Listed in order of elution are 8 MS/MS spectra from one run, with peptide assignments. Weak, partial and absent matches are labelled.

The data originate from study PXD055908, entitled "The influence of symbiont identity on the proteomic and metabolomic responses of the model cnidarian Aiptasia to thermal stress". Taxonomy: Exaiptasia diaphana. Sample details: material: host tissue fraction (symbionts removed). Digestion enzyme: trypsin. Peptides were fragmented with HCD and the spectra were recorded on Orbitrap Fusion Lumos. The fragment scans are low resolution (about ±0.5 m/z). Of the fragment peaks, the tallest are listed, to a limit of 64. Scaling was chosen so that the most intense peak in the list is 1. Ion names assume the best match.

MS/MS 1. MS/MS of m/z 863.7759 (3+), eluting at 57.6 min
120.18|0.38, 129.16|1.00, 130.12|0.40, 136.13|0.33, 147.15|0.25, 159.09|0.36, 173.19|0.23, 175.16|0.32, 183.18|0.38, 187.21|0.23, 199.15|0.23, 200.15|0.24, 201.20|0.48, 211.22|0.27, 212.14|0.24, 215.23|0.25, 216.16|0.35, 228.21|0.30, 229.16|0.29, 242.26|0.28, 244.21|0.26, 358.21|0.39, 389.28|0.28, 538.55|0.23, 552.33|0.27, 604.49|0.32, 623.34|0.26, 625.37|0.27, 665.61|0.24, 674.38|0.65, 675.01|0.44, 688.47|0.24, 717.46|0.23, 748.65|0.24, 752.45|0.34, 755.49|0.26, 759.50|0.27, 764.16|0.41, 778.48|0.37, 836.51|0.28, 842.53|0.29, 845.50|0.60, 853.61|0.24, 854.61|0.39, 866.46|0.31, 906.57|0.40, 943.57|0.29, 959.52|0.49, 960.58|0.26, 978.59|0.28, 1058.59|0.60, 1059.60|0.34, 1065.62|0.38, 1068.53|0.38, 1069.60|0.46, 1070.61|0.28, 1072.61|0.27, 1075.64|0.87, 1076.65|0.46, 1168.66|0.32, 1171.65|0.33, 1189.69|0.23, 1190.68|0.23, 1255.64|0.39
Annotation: [(147.15, "y1"), (389.28, "y4"), (552.33, "y5"), (623.34, "y6"), (752.45, "y7"), (978.59, "y9"), (1075.64, "y10"), (538.55, "y10^2"), (1189.69, "y11"), (216.16, "b2"), (959.52, "b9"), (1058.59, "b10"), (1171.65, "b11"), (129.16, "y1-H2O"), (199.15, "b2-NH3"), (688.47, "a7"), (200.15, "y2-H2O or b5-H2O^2"), (136.13, "imm(Y)"), (1059.60, "b10+i"), (1076.65, "y10+i")]
Peptide call: KSGGSLE[Carbamidomethyl]DQVIQTNPILEAYGNAK
Certainty: outside chance
Competing matches: KSGGSLED[Carbamidomethyl]QVIQTNPILEAYGNAK [outside chance]; [Carbamidomethyl]-KSGGSLEDQVIQTNPILEAYGNAK [outside chance]
Positional isomers that this scan does not fully resolve.

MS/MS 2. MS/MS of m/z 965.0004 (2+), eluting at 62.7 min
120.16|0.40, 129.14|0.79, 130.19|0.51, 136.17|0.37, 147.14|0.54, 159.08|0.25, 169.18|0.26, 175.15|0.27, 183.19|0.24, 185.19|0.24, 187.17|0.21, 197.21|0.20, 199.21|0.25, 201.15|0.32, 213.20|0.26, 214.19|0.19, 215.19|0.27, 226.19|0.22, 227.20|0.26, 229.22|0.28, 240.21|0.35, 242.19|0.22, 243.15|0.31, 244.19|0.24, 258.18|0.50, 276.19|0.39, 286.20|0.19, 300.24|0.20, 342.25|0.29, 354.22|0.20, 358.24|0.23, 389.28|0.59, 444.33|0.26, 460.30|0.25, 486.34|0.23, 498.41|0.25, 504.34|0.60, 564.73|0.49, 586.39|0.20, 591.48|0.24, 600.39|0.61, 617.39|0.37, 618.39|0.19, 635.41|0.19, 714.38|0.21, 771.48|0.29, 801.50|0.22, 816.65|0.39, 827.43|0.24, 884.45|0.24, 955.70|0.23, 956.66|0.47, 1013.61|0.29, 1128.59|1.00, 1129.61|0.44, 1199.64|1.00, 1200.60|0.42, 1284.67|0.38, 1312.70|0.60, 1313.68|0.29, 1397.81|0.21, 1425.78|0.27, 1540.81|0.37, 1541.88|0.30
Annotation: [(147.14, "y1"), (276.19, "y2"), (389.28, "y3"), (504.34, "y4"), (617.39, "y5"), (801.50, "y7"), (498.41, "b4"), (771.48, "b6"), (884.45, "b7"), (1013.61, "b8"), (1128.59, "b9"), (564.73, "b9^2"), (1199.64, "b10"), (1312.70, "b11"), (1425.78, "b12"), (1540.81, "b13"), (827.43, "b14^2"), (129.14, "y1-H2O"), (258.18, "y2-H2O"), (486.34, "y4-H2O"), (243.15, "a2"), (1397.81, "a12"), (600.39, "b10^2 or y5-NH3"), (618.39, "y5+i"), (1129.61, "b9+i"), (1200.60, "b10+i"), (1313.68, "b11+i"), (1541.88, "b13+i")]
Peptide call: NRLNSE[Carbamidomethyl]LEDAIIDLEK
Certainty: outside chance
Competing matches: NRLNSELE[Carbamidomethyl]DAIIDLEK [outside chance]; NRLNSELED[Carbamidomethyl]AIIDLEK [outside chance]; [Carbamidomethyl]-NRLNSELEDAIIDLEK [outside chance]
Positional isomers that this scan does not fully resolve.

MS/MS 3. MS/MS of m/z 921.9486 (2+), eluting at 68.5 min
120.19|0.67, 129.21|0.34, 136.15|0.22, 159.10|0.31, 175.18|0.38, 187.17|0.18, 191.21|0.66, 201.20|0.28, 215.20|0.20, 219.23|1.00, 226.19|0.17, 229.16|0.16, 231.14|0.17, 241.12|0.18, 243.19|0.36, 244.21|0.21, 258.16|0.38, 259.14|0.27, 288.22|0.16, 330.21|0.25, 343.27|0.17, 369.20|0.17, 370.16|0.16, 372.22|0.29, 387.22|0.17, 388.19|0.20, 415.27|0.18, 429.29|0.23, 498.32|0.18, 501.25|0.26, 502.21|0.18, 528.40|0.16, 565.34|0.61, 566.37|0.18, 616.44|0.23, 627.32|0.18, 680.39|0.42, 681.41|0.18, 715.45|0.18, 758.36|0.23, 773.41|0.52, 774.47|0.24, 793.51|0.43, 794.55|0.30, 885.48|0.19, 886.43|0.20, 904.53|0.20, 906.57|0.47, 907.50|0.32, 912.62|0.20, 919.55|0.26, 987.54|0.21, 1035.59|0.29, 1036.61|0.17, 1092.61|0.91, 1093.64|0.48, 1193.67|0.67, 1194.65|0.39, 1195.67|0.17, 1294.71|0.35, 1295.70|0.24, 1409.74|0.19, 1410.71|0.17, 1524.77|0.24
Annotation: [(175.18, "y1"), (565.34, "y4"), (680.39, "y5"), (793.51, "y6"), (906.57, "y7"), (1035.59, "y8"), (1092.61, "y9"), (1193.67, "y10"), (1294.71, "y11"), (1409.74, "y12"), (1524.77, "y13"), (219.23, "b2"), (201.20, "b2-H2O"), (415.27, "b4-H2O"), (191.21, "a2"), (912.62, "precursor-H2O^2"), (120.19, "imm(F)"), (136.15, "imm(Y)"), (566.37, "y4+i"), (681.41, "y5+i"), (907.50, "y7+i"), (1036.61, "y8+i"), (1093.64, "y9+i"), (1194.65, "y10+i"), (1295.70, "y11+i"), (1410.71, "y12+i")]
Peptide call: AFVDDTTGELLDNLYR at M+1
Certainty: secure
Competing matches: n/a

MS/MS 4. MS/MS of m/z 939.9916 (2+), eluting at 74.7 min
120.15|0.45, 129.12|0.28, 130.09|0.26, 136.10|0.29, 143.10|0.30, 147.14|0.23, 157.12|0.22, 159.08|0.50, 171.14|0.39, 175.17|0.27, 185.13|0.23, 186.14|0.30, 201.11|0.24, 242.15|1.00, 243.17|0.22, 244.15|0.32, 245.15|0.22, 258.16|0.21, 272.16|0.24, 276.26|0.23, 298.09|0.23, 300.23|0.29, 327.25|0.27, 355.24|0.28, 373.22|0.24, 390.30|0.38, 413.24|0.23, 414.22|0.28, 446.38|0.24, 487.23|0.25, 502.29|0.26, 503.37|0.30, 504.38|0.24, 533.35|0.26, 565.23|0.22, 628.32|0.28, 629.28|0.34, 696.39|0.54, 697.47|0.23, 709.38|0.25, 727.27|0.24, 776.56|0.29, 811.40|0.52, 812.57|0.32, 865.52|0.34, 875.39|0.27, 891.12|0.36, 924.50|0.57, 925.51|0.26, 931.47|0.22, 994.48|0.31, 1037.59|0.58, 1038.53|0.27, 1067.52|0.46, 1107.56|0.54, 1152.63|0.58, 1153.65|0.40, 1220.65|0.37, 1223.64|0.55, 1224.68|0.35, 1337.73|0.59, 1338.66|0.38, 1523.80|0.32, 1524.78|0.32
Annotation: [(175.17, "y1"), (276.26, "y2"), (446.38, "y4"), (533.35, "y5"), (696.39, "y6"), (811.40, "y7"), (924.50, "y8"), (1037.59, "y9"), (1152.63, "y10"), (1223.64, "y11"), (1337.73, "y12"), (1523.80, "y13"), (171.14, "b2"), (242.15, "b3"), (355.24, "b4"), (1067.52, "b10"), (157.12, "y1-H2O"), (258.16, "y2-H2O"), (709.38, "b7-NH3"), (143.10, "a2"), (327.25, "a4"), (931.47, "precursor-NH3^2"), (136.10, "imm(Y)"), (159.08, "imm(W)"), (697.47, "y6+i"), (812.57, "y7+i"), (925.51, "y8+i"), (1038.53, "y9+i"), (1153.65, "y10+i"), (1224.68, "y11+i"), (1338.66, "y12+i"), (1524.78, "y13+i")]
Peptide call: GIAIWNADLLDYSGLTR at M+1
Certainty: secure
Competing matches: n/a

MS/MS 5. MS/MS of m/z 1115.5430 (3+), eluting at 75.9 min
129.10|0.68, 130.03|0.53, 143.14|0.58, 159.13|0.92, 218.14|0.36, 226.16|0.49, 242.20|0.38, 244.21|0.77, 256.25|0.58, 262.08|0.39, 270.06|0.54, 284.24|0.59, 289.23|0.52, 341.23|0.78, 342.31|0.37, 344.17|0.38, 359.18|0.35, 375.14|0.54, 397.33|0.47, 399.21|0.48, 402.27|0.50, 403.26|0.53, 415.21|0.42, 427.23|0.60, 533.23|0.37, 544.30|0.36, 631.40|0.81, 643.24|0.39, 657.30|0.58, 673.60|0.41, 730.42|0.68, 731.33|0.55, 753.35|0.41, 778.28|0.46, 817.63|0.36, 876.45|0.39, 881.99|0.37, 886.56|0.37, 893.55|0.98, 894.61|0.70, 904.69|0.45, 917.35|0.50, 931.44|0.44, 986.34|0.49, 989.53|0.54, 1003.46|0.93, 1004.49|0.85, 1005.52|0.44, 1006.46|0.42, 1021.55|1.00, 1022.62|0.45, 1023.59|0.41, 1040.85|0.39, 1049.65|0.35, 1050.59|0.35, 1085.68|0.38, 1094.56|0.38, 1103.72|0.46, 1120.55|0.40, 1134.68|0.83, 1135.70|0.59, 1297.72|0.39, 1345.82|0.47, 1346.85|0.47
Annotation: [(218.14, "y2"), (289.23, "y3"), (402.27, "y4"), (631.40, "y6"), (730.42, "y7"), (893.55, "y8"), (1021.55, "y9"), (1134.68, "y10"), (1297.72, "y11"), (359.18, "b3"), (129.10, "y1-H2O"), (341.23, "b3-H2O"), (159.13, "imm(W)"), (894.61, "y8+i"), (1022.62, "y9+i"), (1135.70, "y10+i")]
Peptide call: WTAWDSLGSISKEEAEQQYIQYVNDLAAK at M+1
Certainty: secure
Competing matches: n/a

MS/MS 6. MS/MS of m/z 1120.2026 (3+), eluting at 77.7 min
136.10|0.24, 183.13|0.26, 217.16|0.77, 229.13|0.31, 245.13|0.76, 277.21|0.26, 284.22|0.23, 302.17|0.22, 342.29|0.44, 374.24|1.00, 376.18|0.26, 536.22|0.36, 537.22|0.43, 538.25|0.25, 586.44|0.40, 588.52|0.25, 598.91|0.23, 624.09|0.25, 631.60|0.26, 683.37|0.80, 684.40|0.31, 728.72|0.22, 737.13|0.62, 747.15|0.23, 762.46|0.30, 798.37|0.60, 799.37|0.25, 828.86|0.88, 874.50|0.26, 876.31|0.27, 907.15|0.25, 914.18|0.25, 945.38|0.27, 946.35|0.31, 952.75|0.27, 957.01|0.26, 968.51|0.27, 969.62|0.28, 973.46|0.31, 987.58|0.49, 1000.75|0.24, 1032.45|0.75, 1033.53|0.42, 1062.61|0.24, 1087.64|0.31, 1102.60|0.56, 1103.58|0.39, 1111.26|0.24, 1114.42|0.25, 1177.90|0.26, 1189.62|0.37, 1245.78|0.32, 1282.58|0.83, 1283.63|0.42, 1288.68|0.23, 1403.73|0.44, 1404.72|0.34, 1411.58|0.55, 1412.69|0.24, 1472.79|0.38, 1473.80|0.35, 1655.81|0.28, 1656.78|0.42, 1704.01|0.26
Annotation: [(376.18, "y3"), (536.22, "y4"), (683.37, "y5"), (798.37, "y6"), (945.38, "y7"), (1032.45, "y8"), (1282.58, "y10"), (1411.58, "y11"), (1655.81, "y13"), (229.13, "b2"), (874.50, "b7"), (987.58, "b8"), (1102.60, "b9"), (1189.62, "b10"), (1288.68, "b11"), (1403.73, "b12"), (1472.79, "b13-H2O"), (1111.26, "b19-H2O^2"), (342.29, "b3 or y5^2"), (969.62, "b8-H2O or y16-NH3^2"), (136.10, "imm(Y)"), (684.40, "y5+i"), (799.37, "y6+i"), (1033.53, "y8+i"), (1103.58, "b9+i"), (1283.63, "y10+i"), (1404.72, "b12+i"), (1412.69, "y11+i"), (1473.80, "b13-H2O+i")]
Peptide call: IDLYVNRLDSVDSVIPFEYSSFDFC[Carbamidomethyl]QTK at M+1
Certainty: secure
Competing matches: n/a

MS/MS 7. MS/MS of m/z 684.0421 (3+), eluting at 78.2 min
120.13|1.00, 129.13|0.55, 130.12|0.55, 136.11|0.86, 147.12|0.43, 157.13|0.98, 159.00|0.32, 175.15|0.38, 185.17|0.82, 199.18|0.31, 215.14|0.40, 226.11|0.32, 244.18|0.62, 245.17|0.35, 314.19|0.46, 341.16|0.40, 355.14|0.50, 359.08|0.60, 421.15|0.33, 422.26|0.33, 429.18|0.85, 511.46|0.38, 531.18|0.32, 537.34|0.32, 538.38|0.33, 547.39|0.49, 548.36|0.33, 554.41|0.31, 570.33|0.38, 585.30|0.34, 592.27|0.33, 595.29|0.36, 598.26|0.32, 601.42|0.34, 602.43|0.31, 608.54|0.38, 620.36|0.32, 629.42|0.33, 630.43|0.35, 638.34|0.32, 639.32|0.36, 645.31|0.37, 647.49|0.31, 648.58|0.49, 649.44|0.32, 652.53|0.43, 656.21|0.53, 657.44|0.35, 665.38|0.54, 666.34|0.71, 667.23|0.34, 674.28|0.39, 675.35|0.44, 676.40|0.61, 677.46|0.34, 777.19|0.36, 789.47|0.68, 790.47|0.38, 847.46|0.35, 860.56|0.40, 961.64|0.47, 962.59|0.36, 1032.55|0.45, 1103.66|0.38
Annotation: [(147.12, "y1"), (547.39, "y5"), (676.40, "y6"), (789.47, "y7"), (860.56, "y8"), (961.64, "y9"), (1032.55, "y10"), (1103.66, "y11"), (185.17, "b2"), (314.19, "b3"), (847.46, "b7"), (595.29, "b11^2"), (129.13, "y1-H2O"), (157.13, "a2"), (136.11, "imm(Y)"), (677.46, "y6+i"), (790.47, "y7+i"), (962.59, "y9+i")]
Peptide call: AIEIYEQVAATAIESSILK at M+1
Certainty: secure
Competing matches: n/a

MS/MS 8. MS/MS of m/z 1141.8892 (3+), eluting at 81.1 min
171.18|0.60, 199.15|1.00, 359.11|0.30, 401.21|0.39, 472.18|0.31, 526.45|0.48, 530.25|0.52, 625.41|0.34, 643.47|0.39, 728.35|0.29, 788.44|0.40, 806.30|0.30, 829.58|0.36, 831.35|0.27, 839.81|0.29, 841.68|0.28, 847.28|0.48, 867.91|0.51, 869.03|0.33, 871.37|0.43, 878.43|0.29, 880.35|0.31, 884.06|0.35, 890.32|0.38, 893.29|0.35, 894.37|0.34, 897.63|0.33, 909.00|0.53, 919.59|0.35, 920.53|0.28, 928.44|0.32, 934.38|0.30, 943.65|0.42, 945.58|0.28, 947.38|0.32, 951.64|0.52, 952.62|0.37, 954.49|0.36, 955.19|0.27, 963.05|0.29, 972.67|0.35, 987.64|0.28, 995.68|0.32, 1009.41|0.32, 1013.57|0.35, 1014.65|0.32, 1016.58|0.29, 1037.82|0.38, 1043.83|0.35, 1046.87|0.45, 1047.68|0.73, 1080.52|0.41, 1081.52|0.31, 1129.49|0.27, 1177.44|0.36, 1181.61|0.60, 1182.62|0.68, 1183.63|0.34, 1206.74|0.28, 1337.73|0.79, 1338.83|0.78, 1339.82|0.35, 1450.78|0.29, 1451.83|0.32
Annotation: [(526.45, "y4"), (625.41, "y5"), (788.44, "y6"), (951.64, "y7"), (1080.52, "y8"), (1181.61, "y9"), (1337.73, "y11"), (1450.78, "y12"), (1046.87, "y18^2"), (1177.44, "y20^2"), (199.15, "b2"), (1013.57, "b9"), (1043.83, "b19^2"), (171.18, "a2"), (952.62, "y7+i"), (1081.52, "y8+i"), (1338.83, "y11+i"), (1451.83, "y12+i")]
Peptide call: VVINEDLDDGPYPTSDEIIGVTEYYVHELK at M+1
Certainty: probable
Competing matches: n/a